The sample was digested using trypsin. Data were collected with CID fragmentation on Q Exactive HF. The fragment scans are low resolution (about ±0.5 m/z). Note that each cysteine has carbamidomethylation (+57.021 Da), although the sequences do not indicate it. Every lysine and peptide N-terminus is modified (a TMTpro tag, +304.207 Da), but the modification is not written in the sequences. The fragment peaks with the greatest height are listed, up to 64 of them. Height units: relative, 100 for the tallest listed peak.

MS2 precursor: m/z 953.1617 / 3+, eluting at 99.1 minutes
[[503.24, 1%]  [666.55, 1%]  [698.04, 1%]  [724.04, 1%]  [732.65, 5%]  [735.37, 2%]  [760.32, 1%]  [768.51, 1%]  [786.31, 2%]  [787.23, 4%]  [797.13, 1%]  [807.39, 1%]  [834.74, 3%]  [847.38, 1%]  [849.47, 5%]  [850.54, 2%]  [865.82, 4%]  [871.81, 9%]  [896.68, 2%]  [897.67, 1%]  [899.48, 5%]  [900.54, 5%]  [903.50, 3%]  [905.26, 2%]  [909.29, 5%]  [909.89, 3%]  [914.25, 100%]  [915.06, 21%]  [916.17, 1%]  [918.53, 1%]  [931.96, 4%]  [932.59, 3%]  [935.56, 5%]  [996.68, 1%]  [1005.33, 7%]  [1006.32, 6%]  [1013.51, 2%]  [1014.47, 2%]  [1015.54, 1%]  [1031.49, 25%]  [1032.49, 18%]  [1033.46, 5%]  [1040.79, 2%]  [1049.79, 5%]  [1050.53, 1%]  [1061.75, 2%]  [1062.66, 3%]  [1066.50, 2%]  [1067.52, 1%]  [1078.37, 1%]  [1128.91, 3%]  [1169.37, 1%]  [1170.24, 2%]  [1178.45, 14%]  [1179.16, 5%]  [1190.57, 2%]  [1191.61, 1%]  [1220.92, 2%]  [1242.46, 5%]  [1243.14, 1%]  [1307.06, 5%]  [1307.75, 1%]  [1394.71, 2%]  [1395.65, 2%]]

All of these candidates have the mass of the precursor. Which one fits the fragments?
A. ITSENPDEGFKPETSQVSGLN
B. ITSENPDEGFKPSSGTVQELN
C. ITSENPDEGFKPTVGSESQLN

B, sequence ITSENPDEGFKPSSGTVQELN.

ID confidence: high
Peak identities:
1031.49  y10
732.65  y11²⁺
834.74  y13²⁺
1005.33  y16²⁺
849.47  b5
914.25  b11²⁺
1049.79  b14²⁺
1128.91  b16²⁺
1178.45  b17²⁺
1242.46  b18²⁺
1014.47  y10-NH3
850.54  b5 isotope
1015.54  y10-NH3 isotope
1032.49  y10 isotope